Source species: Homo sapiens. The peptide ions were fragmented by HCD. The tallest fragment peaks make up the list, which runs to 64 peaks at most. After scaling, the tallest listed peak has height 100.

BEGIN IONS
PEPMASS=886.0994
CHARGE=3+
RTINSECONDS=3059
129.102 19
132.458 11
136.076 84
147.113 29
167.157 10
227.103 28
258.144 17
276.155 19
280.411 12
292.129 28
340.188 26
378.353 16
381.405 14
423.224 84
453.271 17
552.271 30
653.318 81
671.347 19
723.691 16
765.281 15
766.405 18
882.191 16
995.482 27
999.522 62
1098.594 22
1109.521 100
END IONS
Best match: PEILAM[+15.9949]TNLVSAYQNNDITEFEK (prob. 0.99)
Modifications: oxidation on M6
Formula: C116H182N28O41S
Monoisotopic mass: 2655.2738 Da
Precursor mass error: +1.0 ppm
Matched intensity: 87%
Source protein: COP9 signalosome complex subunit 2 (COPS2, P61201)
Protein's organism: Homo sapiens
Measured neutral mass: 2655.276 Da
Peak labels: 1109.52 -> y9 | 423.22 -> y3 | 136.08 -> imm Y | 653.32 -> y5 | 999.52 -> b9 | 552.27 -> y4 | 147.11 -> y1 | 227.10 -> b2 | 292.13 -> int YQ | 995.48 -> y8 | 340.19 -> b3 | 1098.59 -> b10 | 671.35 -> b6 | 129.10 -> y1-H2O | 276.16 -> y2 | 766.41 -> y6 | 258.14 -> y2-H2O | 453.27 -> b4